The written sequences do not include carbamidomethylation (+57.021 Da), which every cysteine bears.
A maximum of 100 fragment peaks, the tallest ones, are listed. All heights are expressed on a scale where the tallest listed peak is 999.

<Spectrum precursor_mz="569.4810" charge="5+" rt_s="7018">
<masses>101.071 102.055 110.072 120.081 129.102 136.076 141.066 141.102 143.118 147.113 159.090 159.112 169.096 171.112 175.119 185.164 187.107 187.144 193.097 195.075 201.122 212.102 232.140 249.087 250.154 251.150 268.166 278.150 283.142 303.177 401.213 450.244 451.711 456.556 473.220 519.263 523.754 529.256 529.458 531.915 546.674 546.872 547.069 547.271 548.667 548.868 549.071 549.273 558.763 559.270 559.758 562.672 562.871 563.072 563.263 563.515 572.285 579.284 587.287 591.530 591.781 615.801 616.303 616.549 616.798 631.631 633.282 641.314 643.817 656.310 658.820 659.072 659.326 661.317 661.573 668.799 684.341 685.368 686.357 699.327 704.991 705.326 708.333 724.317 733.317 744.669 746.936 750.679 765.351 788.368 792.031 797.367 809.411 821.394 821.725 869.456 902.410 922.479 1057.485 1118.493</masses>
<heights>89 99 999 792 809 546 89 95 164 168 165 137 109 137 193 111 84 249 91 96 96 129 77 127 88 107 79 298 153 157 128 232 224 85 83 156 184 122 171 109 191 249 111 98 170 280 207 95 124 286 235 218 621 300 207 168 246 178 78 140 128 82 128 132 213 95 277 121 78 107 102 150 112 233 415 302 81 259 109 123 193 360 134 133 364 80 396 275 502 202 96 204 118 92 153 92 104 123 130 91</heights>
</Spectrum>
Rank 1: NPAVVLHGYEAVKEAFTDHGEEFAGR, probability 0.99
Calculated mass: 2842.3675 Da | Precursor error: +0.4 ppm | Cleavages seen: 21 of 25 | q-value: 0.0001 | Order not shown by the fragments: G8-Y9, E10-V12, T17-D18
Interpreted peaks: 102.055 imm. E, 110.072 imm. H, 120.081 imm. F, 136.076 imm. Y, 175.119 y1, 195.075 b2-NH3, 212.102 b2, 232.140 y2, 268.166 internal PAV, 283.142 b3, 303.177 y3, 450.244 y4, 451.711 y8 2+, 531.915 y14 3+, 546.674 y25 5+, 546.872 y25 5+ 13C, 547.069 y25 5+ 13C2, 547.271 y25 5+ 13C3, 579.284 y5, 631.631 y17 3+, 633.282 y11 2+, 668.799 y12 2+, 704.991 y19 3+, 705.326 y19 3+ 13C, 708.333 y6, 724.317 y13-H2O 2+, 733.317 y13 2+, 750.679 y20 3+, 765.351 y7, 788.368 y21 3+, 797.367 y14 2+, 821.394 y22 3+, 821.725 y22 3+ 13C, 902.410 y8, 1118.493 y10

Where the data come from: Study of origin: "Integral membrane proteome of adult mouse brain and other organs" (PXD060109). This one is from Mus musculus. Sample details: genotype: wild type; material: intestine; extract: integral membrane fraction (carbonate-extracted); time: adult. Digestion: trypsin.